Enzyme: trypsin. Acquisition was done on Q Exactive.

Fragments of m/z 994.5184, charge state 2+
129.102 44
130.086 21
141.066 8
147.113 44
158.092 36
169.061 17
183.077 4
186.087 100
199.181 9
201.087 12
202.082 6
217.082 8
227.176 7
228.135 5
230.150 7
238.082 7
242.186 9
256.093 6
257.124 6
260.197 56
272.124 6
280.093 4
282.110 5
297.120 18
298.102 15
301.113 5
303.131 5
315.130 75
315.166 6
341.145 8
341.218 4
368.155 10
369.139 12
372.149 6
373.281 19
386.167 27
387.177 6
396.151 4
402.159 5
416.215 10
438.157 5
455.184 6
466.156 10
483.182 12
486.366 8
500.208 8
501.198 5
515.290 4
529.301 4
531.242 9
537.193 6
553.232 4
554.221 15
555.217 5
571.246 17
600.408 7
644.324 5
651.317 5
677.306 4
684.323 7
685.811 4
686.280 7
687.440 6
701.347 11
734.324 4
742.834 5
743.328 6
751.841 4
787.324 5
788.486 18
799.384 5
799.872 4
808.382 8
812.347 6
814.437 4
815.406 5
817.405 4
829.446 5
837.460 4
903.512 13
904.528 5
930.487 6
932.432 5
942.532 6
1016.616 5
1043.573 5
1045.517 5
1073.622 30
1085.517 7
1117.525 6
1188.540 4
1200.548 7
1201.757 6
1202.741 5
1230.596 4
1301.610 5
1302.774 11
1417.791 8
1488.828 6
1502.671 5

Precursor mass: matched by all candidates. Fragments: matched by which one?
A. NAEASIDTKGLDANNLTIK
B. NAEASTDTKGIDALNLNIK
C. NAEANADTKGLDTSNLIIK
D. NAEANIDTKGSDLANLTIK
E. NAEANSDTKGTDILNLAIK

Candidate C: NAEANADTKGLDTSNLIIK. The b and y ion matches total 6 for A, 6 for B, 25 for C, 8 for D and 8 for E.

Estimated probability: 0.99
Identified fragments:
m/z 129.10: y_1-18
m/z 130.09: y_1-17
m/z 147.11: y_1
m/z 158.09: a_2
m/z 169.06: b_2-17
m/z 183.08: int. AE-18
m/z 186.09: b_2
m/z 199.18: int. LI-28
m/z 201.09: int. AE
m/z 202.08: int. SN
m/z 217.08: int. DT
m/z 227.18: int. LI
m/z 228.14: int. NL
m/z 230.15: int. TK
m/z 242.19: y_2-18
m/z 257.12: int. ANA
m/z 260.20: y_2
m/z 272.12: int. AEA
m/z 297.12: b_3-18
m/z 298.10: b_3-17
m/z 301.11: int. NAD
m/z 303.13: int. TSN
m/z 315.13: b_3
m/z 315.17: int. SNL
m/z 341.22: int. NLI
m/z 368.16: b_4-18
m/z 369.14: b_4-17
m/z 372.15: int. ANAD
m/z 373.28: y_3
m/z 386.17: b_4
m/z 402.16: int. NADT
m/z 416.22: int. ADTK
m/z 483.18: b_5-17
m/z 486.37: y_4
m/z 500.21: b_5
m/z 553.23: b_6-18
m/z 554.22: b_6-17
m/z 571.25: b_6
m/z 600.41: y_5
m/z 685.81: b_14-18^2+
m/z 686.28: b_7
m/z 687.44: y_6
m/z 742.83: b_15-18^2+
m/z 743.33: b_15-17^2+
m/z 751.84: b_15^2+
m/z 787.32: b_8
m/z 788.49: y_7
m/z 799.38: b_16-18^2+
m/z 799.87: b_16-17^2+
m/z 808.38: b_16^2+
m/z 837.46: y_16^2+
m/z 903.51: y_8
m/z 1073.62: y_10
m/z 1085.52: b_11
m/z 1200.55: b_12
m/z 1302.77: y_12
m/z 1417.79: y_13
m/z 1488.83: y_14
m/z 1502.67: b_15